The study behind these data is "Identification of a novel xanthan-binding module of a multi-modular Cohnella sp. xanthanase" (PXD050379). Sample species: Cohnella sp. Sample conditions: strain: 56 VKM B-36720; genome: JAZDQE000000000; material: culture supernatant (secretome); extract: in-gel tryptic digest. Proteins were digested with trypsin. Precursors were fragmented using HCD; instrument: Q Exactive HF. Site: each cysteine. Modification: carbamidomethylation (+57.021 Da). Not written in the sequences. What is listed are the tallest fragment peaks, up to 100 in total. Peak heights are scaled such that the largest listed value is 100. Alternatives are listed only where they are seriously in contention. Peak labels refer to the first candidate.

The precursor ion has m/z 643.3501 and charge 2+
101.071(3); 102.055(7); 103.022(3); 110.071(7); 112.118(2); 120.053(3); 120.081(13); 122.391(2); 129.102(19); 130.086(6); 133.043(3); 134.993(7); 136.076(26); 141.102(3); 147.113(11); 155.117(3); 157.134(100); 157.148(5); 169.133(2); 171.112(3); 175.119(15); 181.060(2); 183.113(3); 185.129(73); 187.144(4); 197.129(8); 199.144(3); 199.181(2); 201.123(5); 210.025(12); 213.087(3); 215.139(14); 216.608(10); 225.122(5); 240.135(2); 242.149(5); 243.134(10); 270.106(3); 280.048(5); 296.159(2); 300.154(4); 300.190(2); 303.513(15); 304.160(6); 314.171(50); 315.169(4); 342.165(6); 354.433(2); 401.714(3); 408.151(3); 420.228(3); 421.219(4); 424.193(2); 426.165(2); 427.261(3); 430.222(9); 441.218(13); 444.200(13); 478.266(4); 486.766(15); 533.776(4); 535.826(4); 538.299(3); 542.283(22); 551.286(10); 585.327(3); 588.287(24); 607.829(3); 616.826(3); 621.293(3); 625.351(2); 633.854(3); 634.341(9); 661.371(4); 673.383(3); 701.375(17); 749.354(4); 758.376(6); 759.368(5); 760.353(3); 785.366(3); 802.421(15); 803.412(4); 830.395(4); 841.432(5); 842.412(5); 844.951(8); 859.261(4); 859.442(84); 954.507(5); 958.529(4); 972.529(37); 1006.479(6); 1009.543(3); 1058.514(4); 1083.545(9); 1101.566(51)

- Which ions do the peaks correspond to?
  - y1, 175.119
- y2, 304.160
- y3, 441.218
- y4, 588.287
- y5, 701.375
- y6, 802.421
- y6++, 401.714
- y7, 859.442
- y7++, 430.222
- y8, 972.529
- y8++, 486.766
- y9, 1101.566
- y9++, 551.286
- y10++, 607.829
- b2, 185.129
- b3, 314.171
- b4, 427.261
- b6, 585.327
- y3-NH3, 424.193
- y7-H2O, 841.432
- y7-NH3, 842.412
- y7-H2O++, 421.219
- y8-H2O, 954.507
- y9-H2O, 1083.545
- y9-H2O++, 542.283
- b3-H2O, 296.159
- a2, 157.134
- prec-H2O++, 634.341
- LG internal, 171.112
- TL-CO internal, 187.144
- TL-H2O internal, 197.129
- TL internal, 215.139
- IE-H2O internal, 225.122
- IE internal, 243.134
- ELG internal, 300.154
- imm(E), 102.055
- imm(H), 110.071
- imm(F), 120.081

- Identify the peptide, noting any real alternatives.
  AIELGTLFHER
Match confidence: very strong

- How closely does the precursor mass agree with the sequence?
  +2.3 ppm, based on a calculated m/z of 643.3486.

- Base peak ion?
  What appears at m/z 157.134 is a2, namely the first 2 residues (AI), charge 1+, minus CO.

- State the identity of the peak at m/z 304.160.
  The identity of the m/z 304.160 peak is y2: the last 2 residues (ER), charge 1+.